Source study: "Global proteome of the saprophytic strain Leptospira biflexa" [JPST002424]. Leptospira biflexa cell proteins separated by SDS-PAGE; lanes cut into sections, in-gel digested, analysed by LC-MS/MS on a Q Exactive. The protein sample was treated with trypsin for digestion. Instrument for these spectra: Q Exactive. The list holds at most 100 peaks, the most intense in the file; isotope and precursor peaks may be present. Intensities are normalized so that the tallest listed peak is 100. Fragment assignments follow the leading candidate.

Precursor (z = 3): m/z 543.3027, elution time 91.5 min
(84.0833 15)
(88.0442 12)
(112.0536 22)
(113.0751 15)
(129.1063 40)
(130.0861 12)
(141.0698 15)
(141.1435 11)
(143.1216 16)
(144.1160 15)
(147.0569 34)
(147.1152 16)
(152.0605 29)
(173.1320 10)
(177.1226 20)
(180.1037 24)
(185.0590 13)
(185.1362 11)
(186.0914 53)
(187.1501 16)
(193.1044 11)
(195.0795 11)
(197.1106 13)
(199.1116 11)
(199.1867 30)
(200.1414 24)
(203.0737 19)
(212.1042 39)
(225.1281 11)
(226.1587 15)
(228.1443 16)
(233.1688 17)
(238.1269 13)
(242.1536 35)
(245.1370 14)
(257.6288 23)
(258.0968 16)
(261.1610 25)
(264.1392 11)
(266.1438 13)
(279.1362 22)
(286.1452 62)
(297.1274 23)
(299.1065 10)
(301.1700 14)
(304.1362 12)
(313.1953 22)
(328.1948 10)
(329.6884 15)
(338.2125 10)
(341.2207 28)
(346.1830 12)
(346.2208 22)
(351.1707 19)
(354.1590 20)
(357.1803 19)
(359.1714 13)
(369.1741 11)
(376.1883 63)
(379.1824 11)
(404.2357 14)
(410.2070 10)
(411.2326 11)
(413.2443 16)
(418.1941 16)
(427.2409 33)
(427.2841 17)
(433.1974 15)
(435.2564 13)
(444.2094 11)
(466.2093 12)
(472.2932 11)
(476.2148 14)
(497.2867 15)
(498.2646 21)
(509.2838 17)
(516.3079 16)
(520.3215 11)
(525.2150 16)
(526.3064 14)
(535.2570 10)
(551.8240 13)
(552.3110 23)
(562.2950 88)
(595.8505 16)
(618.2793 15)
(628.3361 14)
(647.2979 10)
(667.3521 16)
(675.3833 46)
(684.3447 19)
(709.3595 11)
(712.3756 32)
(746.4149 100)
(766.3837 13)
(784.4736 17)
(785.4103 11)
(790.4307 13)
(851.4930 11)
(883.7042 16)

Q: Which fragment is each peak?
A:
y1 +K: 147.1152
y3 +GG: 261.1610
y4 +D: 376.1883
y6 +SV: 562.2950
y7 +L: 675.3833
y8 +A: 746.4149
b2 +AN: 186.0914
b5 +AGI: 427.2409
b6 +V: 526.3064
b8 +AD: 712.3756
y1-H2O: 129.1063
y1-NH3: 130.0861
y4-NH3: 359.1714
b4-NH3: 297.1274
b5-NH3: 410.2070
b6-NH3: 509.2838
b9-NH3: 766.3837
int(AGI): 242.1536
int(VAD): 286.1452
int(AGIV): 341.2207
int(VADA): 357.1803
imm. K-NH3: 84.0833

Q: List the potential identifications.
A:
1) ANAGIVADAVALSVDGGK (confident)

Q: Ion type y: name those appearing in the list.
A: y1, y3, y4, y6, y7 and y8.

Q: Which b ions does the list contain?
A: b2, b5, b6 and b8.